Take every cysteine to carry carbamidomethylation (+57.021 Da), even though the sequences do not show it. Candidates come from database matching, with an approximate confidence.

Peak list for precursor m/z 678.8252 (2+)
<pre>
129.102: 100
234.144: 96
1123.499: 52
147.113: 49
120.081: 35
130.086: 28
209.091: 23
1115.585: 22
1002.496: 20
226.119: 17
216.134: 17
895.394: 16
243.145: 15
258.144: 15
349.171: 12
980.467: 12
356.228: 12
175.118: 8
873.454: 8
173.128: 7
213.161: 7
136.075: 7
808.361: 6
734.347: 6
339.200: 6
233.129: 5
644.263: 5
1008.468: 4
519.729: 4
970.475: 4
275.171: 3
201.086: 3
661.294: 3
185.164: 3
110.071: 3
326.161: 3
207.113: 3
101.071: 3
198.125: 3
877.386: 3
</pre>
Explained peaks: 147.113 = y1, 234.144 = y2, 349.171 = y3, 661.294 = b5, 808.361 = b6, 895.394 = b7, 1008.468 = b8, 1123.499 = b9, 129.102 = y1-H2O, 130.086 = y1-NH3, 216.134 = y2-H2O, 644.263 = b5-NH3, 877.386 = b7-H2O, 233.129 = a2, 120.081 = imm. F, 136.075 = imm. Y
Peptide call: (+26.02)-YARDEFSLDSK (medium, 75%)

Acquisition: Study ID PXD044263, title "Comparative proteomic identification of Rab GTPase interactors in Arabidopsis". In terms of species, the sample is from Arabidopsis thaliana. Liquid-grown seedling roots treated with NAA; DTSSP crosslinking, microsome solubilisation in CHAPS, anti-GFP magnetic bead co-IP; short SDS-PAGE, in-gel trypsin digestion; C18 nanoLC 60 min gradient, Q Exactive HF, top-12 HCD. Proteins were subjected to digestion with trypsin.